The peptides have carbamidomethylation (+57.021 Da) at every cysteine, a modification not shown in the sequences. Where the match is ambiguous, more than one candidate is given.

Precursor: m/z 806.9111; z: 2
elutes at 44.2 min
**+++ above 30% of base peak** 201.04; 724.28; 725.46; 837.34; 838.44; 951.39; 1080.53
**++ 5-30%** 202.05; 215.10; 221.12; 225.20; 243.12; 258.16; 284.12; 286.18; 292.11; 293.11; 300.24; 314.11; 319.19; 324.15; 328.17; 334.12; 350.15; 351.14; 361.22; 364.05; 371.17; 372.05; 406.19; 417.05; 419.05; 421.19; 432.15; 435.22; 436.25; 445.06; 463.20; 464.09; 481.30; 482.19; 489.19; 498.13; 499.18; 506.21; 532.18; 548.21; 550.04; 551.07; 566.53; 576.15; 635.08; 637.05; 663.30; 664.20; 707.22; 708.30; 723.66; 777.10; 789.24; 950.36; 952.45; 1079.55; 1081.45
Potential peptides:
1. AEIGYEIIPEHWR: firm, 99%
Monoisotopic mass: 1611.8045 Da | Precursor mass error: +1.9 ppm | Share of listed intensity explained: 34% | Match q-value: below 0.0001 | Protein's organism: Bacillus subtilis | Measured neutral mass: 1611.808 Da | Order not fixed by the main ion series: A1-E2, P9-E10, W12-R13
Assignments: 724.28 -> y_5; 201.04 -> b_2; 837.34 -> y_6; 950.36 -> y_7; 498.13 -> y_3; 1079.55 -> y_8; 361.22 -> y_2; 707.22 -> y_5-NH3 or y_11++; 371.17 -> b_4; 663.30 -> b_6; 506.21 -> a_5; 314.11 -> b_3; 286.18 -> a_3

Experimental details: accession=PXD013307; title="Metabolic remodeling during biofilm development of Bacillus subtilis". Organism: Bacillus subtilis subsp. subtilis NCIB 3610 = ATCC 6051 = DSM 10. For digestion, trypsin was used. Ions fragmented via HCD. Fragment masses are of low resolution, good to about 0.5 m/z.